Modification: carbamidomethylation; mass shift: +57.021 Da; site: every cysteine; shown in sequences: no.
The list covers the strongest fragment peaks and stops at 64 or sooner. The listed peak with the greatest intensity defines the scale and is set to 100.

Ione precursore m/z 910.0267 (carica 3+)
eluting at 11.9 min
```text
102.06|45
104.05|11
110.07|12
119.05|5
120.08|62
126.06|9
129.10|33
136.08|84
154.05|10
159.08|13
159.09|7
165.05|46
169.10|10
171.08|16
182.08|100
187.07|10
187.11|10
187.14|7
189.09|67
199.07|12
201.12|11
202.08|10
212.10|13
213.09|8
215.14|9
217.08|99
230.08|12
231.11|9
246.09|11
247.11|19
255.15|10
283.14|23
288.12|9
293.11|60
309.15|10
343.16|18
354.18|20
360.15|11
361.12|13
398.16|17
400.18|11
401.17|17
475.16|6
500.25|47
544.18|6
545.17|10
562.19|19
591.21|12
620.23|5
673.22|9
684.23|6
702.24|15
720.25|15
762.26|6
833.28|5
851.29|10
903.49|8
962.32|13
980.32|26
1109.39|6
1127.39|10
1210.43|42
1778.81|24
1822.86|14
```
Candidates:
1. TGEGMDEMEFTEAESNMNDLVSEY 0.90
Modified residues: none
Elemental formula: C111H166N26O48S3
Calculated monoisotopic mass: 2727.0510 Da
Cleavages seen: 7 of 23
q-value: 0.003
Observed mass: 2727.058 Da
Order not shown by the fragments: T1-G2, G4-D6, E9-V21, S22-E23
What each peak is:
102.06  immonium E
104.05  immonium M
120.08  immonium F
136.08  immonium Y
159.08  b2+
182.08  y1+
288.12  b3+
293.11  y2-H2O+
343.16  internal-NDL
361.12  internal-MND
398.16  y3+
475.16  internal-NMND
591.21  b6+
702.24  b7-H2O+
720.25  b7+
833.28  b8-H2O+
851.29  b8+
962.32  b9-H2O+
1109.39  b10-H2O+
1210.43  b11-H2O+

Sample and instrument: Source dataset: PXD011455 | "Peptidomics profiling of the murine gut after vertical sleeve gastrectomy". Organism of origin: Mus musculus. Sample conditions: extract: 80% acetonitrile supernatant, HLB solid phase extraction, reduced and alkylated peptides. Undigested sample; no protease applied. Mass spectrometer: Q Exactive.